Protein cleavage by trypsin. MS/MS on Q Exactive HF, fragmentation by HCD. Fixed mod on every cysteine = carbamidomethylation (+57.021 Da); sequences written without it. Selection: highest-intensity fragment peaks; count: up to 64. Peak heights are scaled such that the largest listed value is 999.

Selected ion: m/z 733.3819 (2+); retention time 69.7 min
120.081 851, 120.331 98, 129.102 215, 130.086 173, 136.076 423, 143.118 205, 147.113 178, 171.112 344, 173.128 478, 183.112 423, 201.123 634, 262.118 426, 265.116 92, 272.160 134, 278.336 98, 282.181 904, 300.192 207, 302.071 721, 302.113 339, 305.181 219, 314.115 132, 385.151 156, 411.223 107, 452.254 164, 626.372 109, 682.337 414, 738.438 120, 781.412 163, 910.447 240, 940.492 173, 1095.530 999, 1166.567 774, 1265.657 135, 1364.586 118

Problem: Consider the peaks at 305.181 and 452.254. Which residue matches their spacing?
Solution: A gap of 147.073 fits phenylalanine (F), residue mass 147.068.

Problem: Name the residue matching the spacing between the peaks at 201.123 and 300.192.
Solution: Measured gap 99.069 versus residue mass 99.068: a match to valine (V).

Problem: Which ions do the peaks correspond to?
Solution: y1 = 147.113, y3 = 305.181, y4 = 452.254, y6 = 682.337, y7 = 781.412, y8 = 910.447, y10 = 1095.530, y11 = 1166.567, b2 = 201.123, b3 = 300.192, y1-H2O = 129.102, y1-NH3 = 130.086, b2-H2O = 183.112, b3-H2O = 282.181, a2 = 173.128, internal VA-CO = 143.118, internal VA = 171.112, internal TVA = 272.160, imm F = 120.081

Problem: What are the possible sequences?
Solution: VTVAGQEVTEFTGK (0.99)